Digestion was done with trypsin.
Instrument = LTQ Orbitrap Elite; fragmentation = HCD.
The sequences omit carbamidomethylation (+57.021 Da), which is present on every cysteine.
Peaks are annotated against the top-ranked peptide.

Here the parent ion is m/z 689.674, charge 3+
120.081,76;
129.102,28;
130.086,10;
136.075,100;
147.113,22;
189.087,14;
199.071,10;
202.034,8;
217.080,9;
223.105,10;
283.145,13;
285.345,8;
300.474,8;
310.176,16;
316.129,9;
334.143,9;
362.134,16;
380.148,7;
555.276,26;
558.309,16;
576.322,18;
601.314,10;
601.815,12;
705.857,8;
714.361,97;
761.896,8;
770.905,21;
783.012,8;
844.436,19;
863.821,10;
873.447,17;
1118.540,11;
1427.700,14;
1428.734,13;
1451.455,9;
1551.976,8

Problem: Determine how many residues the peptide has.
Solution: 17 residues in total.

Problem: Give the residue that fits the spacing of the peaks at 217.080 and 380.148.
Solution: Gap of 163.068 observed, consistent with residue mass 163.063 for tyrosine (Y).

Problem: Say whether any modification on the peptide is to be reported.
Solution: Modifications to report: none.

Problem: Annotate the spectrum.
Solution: y1 147.113, y2 310.176, y5 555.276, y10^2 601.314, y12 1427.700, y12^2 714.361, y13^2 770.905, y14^2 844.436, b2 217.080, b3 380.148, y1-18 129.102, y1-17 130.086, y13-18^2 761.896, b2-18 199.071, b3-18 362.134, a2 189.087, immonium F 120.081, immonium Y 136.075, y10^2 M+1 601.815

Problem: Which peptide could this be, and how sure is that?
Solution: ESYFIPEVRIYDSGTYK (prob. 0.99)

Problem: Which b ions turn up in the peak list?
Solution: b2 and b3.

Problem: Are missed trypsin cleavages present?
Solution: Yes, 1; the enzyme did not cut after R9.

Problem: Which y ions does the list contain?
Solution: y1, y2, y5, y10, y12, y13 and y14.